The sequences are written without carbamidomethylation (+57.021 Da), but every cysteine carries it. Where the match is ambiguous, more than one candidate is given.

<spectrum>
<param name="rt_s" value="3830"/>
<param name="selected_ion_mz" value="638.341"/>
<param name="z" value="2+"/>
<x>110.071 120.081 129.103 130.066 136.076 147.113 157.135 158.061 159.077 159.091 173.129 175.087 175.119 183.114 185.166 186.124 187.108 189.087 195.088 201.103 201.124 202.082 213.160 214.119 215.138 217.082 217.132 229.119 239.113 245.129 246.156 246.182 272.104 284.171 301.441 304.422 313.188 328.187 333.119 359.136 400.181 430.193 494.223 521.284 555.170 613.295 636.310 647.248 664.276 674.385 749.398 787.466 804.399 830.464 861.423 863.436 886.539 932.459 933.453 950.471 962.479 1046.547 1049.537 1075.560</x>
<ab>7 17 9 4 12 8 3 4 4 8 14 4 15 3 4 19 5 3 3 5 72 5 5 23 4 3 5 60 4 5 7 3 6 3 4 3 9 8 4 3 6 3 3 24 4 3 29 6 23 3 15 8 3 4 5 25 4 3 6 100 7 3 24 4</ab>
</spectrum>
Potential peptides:
1. SIITGIEMFHK [0.98]
Mods: none
Chemical formula: C58H94N14O16S
Theoretical neutral mass: 1274.6693 Da
Share of listed intensity explained: 22%
Bonds covered: 6 of 10
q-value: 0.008
Precursor neutral mass: 1274.667 Da
Residues whose order the peaks leave open: S1-I2, I6-F9
Matched peaks:
110.071  imm. H
120.081  imm. F
129.103  y1-H2O
147.113  y1
173.129  a2
183.114  b2-H2O
201.124  b2
284.171  y2
804.399  y6
861.423  y7
962.479  y8
1075.560  y9
Further peaks fit a co-eluting peptide: DLVSNLDFQAR [z=2] - y1 175.119, b2 229.119, y2 246.156, b3 328.187, y4 521.284, y5 636.310, y6 749.398, y7 863.436, y8 950.471, y9 1049.537

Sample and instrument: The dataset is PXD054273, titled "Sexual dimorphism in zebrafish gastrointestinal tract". organism=Danio rerio. Sample details: material: gastrointestinal tract. The peptides result from digestion with trypsin. How were the spectra acquired? On Q Exactive HF, using HCD.